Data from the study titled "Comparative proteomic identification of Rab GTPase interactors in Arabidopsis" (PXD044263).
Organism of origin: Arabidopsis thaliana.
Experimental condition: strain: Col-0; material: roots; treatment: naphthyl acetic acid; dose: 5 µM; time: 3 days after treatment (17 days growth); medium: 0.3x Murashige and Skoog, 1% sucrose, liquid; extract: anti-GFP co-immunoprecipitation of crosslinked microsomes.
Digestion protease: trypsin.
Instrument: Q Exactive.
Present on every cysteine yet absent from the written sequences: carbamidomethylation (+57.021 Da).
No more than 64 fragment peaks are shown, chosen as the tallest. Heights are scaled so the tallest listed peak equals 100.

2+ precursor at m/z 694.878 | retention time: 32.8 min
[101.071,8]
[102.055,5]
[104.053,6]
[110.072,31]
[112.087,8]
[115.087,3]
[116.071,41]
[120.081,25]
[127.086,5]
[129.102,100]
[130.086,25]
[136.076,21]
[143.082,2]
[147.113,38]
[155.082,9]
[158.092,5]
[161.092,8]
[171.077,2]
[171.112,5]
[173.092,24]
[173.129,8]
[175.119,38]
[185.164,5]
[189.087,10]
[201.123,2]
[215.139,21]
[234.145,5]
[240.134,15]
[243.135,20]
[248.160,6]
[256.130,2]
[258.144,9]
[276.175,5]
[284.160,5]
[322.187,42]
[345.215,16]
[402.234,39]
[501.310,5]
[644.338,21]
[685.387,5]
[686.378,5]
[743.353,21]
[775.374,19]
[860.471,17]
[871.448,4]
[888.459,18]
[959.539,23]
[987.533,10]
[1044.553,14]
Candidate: RVTTGEMIVGPTK [90%]
PTMs: none | Calculated mass: 1387.7493 Da | Explained intensity: 49% | Bonds covered: 7 of 12 | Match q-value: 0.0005 | Measured neutral mass: 1387.741 Da
Matched peaks: E immonium = 102.055, M immonium = 104.053, R-NH3 immonium = 112.087, y1-H2O = 129.102, y1-NH3 = 130.086, y1 = 147.113, y2 = 248.160, int GPT = 256.130, y3 = 345.215, y4 = 402.234, y5 = 501.310, b6 = 644.338, prec-NH3++ = 686.378, b7 = 775.374, a8 = 860.471, b8-NH3 = 871.448, b8 = 888.459, a9 = 959.539, b9 = 987.533, b10 = 1044.553